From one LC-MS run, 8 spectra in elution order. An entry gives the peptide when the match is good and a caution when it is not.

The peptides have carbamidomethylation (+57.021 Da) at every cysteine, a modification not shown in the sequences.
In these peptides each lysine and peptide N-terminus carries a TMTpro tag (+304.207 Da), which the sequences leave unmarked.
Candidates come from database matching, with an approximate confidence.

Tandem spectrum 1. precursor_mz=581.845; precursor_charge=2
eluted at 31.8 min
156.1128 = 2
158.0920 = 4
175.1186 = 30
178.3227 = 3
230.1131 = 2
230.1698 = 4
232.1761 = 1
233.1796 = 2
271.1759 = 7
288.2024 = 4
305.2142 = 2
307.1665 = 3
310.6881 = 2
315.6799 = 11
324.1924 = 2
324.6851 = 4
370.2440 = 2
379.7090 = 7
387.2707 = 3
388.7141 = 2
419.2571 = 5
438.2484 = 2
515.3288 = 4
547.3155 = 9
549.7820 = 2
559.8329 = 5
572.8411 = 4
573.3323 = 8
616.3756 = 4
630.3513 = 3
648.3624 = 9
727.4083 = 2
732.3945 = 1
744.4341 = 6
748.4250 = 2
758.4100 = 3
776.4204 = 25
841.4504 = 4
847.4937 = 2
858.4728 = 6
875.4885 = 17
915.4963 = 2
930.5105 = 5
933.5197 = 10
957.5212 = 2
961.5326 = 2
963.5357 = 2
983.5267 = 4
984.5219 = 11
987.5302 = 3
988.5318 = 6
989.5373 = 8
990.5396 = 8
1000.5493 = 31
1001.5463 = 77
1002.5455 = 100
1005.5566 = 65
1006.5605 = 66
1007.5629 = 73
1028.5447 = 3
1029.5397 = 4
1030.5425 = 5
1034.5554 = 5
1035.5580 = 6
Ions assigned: 175.1186 (y1 +R), 288.2024 (y2 +L), 387.2707 (y3 +V), 515.3288 (y4 +Q), 616.3756 (y5 +T), 744.4341 (y6 +Q), 419.2571 (b1 +N), 547.3155 (b2 +Q), 648.3624 (b3 +T), 776.4204 (b4 +Q), 875.4885 (b5 +V), 158.0920 (y1-NH3), 271.1759 (y2-NH3), 370.2440 (y3-NH3), 727.4083 (y6-NH3), 630.3513 (b3-H2O), 758.4100 (b4-H2O), 748.4250 (a4), 847.4937 (a5), 572.8411 (p-H2O 2+), 573.3323 (p-NH3 2+), 305.2142 (whole tag)
Rank 1: NQTQVLR
Certainty: 99%
Bond coverage: 6 of 6
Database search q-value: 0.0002

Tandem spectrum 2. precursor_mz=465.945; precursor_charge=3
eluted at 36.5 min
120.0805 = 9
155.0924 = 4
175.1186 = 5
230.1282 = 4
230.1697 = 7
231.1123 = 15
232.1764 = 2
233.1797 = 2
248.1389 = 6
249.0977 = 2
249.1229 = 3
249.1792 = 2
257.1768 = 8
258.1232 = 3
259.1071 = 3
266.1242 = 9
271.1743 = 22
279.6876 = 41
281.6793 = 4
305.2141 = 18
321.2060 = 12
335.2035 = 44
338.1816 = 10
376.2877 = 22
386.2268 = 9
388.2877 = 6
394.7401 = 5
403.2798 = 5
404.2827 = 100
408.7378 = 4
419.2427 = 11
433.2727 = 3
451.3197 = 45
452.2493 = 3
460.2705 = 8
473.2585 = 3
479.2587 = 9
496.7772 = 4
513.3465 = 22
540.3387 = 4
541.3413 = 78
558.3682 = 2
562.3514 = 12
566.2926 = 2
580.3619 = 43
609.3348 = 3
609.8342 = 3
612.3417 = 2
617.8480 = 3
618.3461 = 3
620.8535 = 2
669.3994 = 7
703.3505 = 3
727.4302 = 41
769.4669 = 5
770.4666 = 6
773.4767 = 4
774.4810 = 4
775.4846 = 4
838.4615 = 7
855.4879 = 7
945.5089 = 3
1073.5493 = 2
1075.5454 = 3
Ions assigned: 451.3197 (y1 +K), 855.4879 (y5), 496.7772 (y6 2+ +H), 404.2827 (b1 +V), 541.3413 (b2 +H), 271.1743 (b2 2+), 945.5089 (b6), 473.2585 (b6 2+), 838.4615 (y5-NH3), 419.2427 (y5-H2O 2+), 376.2877 (a1), 513.3465 (a2), 460.2705 (p-NH3 3+), 305.2141 (whole tag)
Rank 1: VHSYPGK
Certainty: 55%

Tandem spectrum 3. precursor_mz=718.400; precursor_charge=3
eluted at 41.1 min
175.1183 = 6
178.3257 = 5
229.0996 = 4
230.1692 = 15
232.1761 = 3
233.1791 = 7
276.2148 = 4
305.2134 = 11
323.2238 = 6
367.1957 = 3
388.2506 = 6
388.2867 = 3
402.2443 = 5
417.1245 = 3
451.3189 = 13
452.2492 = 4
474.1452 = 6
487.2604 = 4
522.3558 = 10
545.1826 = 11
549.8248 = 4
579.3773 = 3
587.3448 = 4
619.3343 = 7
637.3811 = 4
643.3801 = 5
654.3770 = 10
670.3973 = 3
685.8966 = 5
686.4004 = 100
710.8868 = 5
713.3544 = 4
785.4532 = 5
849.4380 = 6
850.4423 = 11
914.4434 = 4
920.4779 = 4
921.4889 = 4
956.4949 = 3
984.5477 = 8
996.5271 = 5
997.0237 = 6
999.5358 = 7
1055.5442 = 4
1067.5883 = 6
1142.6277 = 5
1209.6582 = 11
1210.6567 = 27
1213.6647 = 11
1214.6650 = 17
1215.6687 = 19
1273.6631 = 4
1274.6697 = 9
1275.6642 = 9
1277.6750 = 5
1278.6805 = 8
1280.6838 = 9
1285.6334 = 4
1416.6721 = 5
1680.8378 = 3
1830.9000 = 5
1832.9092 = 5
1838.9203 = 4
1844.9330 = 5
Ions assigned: 175.1183 (y1 +R), 487.2604 (y4 +NTP), 713.3544 (y6 +PE), 1055.5442 (y9 +IQT), 1285.6334 (y11 +TE), 1416.6721 (y12 +M), 549.8248 (b4 2+), 670.3973 (b6 2+ +IQ), 305.2134 (whole tag)
Rank 1: KMTEIQTPENTPR
Certainty: 90%
Bond coverage: 7 of 12
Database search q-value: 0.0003

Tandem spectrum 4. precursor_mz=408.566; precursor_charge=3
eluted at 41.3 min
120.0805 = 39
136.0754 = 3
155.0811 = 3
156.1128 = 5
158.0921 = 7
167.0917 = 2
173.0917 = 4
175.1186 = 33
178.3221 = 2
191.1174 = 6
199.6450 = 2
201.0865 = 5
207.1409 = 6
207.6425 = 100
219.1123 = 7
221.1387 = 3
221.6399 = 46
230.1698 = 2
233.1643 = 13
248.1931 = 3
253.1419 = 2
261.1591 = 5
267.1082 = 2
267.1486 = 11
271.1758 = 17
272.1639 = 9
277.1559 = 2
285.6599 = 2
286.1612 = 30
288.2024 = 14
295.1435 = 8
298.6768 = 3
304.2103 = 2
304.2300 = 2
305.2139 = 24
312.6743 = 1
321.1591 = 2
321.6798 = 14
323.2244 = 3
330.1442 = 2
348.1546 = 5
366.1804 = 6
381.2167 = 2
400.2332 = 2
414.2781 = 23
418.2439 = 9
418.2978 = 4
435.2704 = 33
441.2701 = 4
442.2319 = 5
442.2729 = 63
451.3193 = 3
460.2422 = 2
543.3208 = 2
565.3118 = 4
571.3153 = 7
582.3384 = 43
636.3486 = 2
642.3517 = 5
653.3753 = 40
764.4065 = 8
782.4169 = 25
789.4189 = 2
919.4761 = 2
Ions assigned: 175.1186 (y1 +R), 288.2024 (y2 +I), 435.2704 (y3 +F), 582.3384 (y4 +F), 653.3753 (y5 +A), 782.4169 (y6 +E), 442.2729 (b1 +H), 221.6399 (b1 2+), 571.3153 (b2 +E), 286.1612 (b2 2+), 642.3517 (b3 +A), 321.6798 (b3 2+), 789.4189 (b4 +F), 158.0921 (y1-NH3), 271.1758 (y2-NH3), 418.2439 (y3-NH3), 565.3118 (y4-NH3), 636.3486 (y5-NH3), 764.4065 (y6-H2O), 277.1559 (b2-H2O 2+), 312.6743 (b3-H2O 2+), 414.2781 (a1), 543.3208 (a2), 173.0917 (internal EA-CO), 191.1174 (internal AF-CO), 201.0865 (internal EA), 219.1123 (internal AF), 233.1643 (internal FI-CO), 261.1591 (internal FI), 267.1486 (internal FF-CO), 295.1435 (internal FF), 330.1442 (internal EAF-H2O), 348.1546 (internal EAF), 366.1804 (internal AFF), 120.0805 (Imm-F), 305.2139 (whole tag)
Rank 1: HEAFFIR
Certainty: 99%
Bond coverage: 6 of 6
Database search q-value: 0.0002

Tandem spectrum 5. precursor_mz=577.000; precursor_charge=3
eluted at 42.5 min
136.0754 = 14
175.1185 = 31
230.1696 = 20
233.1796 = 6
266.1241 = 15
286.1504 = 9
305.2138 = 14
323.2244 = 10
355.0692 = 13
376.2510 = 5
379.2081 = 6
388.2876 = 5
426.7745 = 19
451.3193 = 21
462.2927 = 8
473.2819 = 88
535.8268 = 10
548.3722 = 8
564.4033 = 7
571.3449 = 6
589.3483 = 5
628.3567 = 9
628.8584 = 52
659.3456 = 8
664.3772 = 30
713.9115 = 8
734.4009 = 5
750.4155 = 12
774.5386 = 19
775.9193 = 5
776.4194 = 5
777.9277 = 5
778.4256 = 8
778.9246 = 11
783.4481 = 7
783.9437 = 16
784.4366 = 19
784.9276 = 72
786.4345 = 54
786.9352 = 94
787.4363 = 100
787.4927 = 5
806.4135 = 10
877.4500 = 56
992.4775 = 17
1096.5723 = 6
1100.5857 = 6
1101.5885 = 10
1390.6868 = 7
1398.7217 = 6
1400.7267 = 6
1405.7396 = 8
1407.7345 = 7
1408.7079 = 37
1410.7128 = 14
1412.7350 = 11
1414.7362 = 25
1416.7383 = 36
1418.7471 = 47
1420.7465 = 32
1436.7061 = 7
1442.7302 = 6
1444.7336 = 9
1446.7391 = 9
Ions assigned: 175.1185 (y1 +R), 473.2819 (y4 +AVQ), 659.3456 (y6 +AD), 806.4135 (y7 +F), 877.4500 (y8 +A), 992.4775 (y9 +D), 426.7745 (b2 2+ +KD), 462.2927 (b3 2+ +A), 535.8268 (b4 2+ +F), 571.3449 (b5 2+ +A), 628.8584 (b6 2+ +D), 664.3772 (b7 2+ +A), 713.9115 (b8 2+ +V), 286.1504 (y2-NH3), 305.2138 (whole tag)
Rank 1: KDAFADAVQR
Certainty: 99%
Bond coverage: 9 of 9
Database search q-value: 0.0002

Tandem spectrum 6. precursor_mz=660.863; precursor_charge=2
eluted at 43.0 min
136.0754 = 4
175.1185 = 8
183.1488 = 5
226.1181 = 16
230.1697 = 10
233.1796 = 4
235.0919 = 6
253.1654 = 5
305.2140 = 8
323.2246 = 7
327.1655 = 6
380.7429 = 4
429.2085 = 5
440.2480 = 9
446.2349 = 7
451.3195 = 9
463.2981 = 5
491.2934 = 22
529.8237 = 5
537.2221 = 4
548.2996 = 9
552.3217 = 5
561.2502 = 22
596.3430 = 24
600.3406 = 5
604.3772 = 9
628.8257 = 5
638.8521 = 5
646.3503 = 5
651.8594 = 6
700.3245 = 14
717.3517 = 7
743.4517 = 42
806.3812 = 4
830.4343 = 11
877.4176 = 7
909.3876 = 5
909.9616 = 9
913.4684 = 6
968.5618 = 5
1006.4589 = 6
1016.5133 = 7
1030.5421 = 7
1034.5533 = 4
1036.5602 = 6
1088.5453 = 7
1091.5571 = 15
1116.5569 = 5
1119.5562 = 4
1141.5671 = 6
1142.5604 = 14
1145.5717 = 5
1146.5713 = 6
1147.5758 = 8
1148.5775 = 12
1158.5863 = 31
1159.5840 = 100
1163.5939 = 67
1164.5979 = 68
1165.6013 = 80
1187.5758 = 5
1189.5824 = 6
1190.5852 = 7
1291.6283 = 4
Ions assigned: 235.0919 (y2 +SE), 561.2502 (y5 +PQT), 717.3517 (y6 +R), 830.4343 (y7 +I), 491.2934 (b1 +W), 604.3772 (b2 +I), 700.3245 (y6-NH3), 743.4517 (b3-NH3), 968.5618 (b5-NH3), 463.2981 (a1), 651.8594 (p-H2O 2+), 305.2140 (whole tag)
Rank 1: WIRPQTSE
Certainty: 98%
Bond coverage: 4 of 7
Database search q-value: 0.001
Likely co-fragmented peptide: RVETALEACSLPSSR (3+), giving 175.1185 (y1), 446.2349 (y4), 646.3503 (y6), 806.3812 (y7), 877.4176 (y8), 1006.4589 (y9), 1190.5852 (y11), 1291.6283 (y12)

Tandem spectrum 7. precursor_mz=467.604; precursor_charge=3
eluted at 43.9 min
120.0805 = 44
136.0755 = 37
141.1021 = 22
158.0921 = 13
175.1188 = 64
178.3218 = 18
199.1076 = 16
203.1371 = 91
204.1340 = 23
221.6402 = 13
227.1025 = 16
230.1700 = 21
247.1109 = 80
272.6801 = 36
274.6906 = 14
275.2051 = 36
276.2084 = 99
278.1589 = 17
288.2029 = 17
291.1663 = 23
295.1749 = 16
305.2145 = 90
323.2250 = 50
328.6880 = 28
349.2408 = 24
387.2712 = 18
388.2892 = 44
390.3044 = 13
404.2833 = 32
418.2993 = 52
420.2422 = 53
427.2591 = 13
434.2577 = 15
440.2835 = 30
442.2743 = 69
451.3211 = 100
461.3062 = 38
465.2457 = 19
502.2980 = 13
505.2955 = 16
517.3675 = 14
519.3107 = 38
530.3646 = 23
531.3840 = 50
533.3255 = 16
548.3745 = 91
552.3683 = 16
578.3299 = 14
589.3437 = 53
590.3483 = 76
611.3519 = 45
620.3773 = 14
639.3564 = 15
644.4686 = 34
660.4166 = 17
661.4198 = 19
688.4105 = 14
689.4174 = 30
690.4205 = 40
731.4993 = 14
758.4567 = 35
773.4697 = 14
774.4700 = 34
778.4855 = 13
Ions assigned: 175.1188 (y1 +R), 288.2029 (y2 +I), 387.2712 (y3 +V), 502.2980 (y4 +D), 639.3564 (y5 +H), 465.2457 (b1 +C), 578.3299 (b2 +L), 158.0921 (y1-NH3), 305.2145 (whole tag)
Rank 1: CLAIHDVIR
Certainty: 90%
Bond coverage: 7 of 8
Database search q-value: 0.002

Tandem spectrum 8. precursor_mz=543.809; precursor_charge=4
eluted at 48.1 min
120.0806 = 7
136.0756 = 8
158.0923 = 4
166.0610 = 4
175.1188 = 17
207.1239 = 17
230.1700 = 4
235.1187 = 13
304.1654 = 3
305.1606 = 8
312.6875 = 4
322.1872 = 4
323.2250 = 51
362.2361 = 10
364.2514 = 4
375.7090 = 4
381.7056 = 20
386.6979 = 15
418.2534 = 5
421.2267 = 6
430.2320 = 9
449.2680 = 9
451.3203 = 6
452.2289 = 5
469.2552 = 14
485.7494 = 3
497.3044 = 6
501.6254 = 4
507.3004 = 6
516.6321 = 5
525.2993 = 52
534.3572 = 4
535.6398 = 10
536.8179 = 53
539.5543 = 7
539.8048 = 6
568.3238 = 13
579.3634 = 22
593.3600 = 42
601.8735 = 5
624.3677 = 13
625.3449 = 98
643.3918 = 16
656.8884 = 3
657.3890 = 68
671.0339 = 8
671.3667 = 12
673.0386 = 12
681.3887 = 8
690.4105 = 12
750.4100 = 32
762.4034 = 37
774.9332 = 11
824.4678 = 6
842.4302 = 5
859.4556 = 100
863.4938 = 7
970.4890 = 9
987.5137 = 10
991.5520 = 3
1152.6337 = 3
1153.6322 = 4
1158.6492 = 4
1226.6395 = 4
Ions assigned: 451.3203 (y1 +K), 774.9332 (y12 2+), 824.4678 (y13 2+ +V), 525.2993 (b2 +YG), 624.3677 (b3 +V), 681.3887 (b4 +G), 497.3044 (a2), 539.5543 (p-NH3 4+), 120.0806 (Imm-F), 136.0756 (Imm-Y), 539.8048 (p-NH3 4+ isotope)
Rank 1: YGVGDPVFTEPAIAK
Certainty: 90%
Bond coverage: 4 of 14
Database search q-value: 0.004

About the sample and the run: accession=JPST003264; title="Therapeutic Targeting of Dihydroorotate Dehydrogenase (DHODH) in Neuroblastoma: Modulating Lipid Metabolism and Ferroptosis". In terms of species, the sample is from Homo sapiens. Experimental condition: strain: SK-N-BE(2)C; material: cells; medium: DMEM with 10% fetal bovine serum; mixed conditions: Regorafenib vs DMSO vehicle, DHODH shRNA knockdown vs LacZ control; fraction: fraction 7. Digestion: trypsin. Fragmentation by HCD; spectra measured on Orbitrap Fusion Lumos.